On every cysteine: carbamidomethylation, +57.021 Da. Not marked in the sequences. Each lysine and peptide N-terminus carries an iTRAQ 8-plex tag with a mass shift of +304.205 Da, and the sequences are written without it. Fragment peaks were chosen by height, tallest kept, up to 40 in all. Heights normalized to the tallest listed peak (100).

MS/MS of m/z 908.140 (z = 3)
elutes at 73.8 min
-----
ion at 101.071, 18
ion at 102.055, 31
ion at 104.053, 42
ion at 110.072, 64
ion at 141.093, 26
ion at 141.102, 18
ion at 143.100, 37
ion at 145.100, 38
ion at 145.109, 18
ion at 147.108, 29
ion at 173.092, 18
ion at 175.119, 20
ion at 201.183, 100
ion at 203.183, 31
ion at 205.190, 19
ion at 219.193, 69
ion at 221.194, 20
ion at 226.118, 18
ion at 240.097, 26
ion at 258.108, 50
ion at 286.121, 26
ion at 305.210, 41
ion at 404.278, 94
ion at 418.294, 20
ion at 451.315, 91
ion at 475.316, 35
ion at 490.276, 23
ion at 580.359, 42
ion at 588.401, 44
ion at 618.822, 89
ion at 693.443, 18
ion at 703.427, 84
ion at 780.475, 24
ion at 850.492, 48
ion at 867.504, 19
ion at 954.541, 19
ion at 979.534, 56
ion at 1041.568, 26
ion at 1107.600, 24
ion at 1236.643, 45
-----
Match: VALDFEQEMATAASSSSLEK [very high]
Formula: C103[13C]14H192N28[15N]2O41S
Theoretical neutral mass: 2721.3992 Da
Share of listed intensity explained: 57%
Bonds covered: 15 of 19
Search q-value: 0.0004
Order not fixed by the main ion series: M9-A13
Assigned peaks: 404.278: b(1), 451.315: y(1), 703.427: b(4), 979.534: b(6), 258.108: int EQ, 850.492: b(5), 1236.643: b(8), 588.401: b(3), 104.053: M immonium, 580.359: y(2), 305.210: intact tag, 475.316: b(2), 102.055: E immonium, 240.097: int EQ-H2O, 1041.568: y(7), 1107.600: b(7), 780.475: y(4), 954.541: y(6), 867.504: y(5), 173.092: int AT, 101.071: Q immonium, 693.443: y(3)

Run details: Species sampled: Homo sapiens. Sample details: material: uterosacral ligament connective tissue. Protease: trypsin. Instrument = Q Exactive.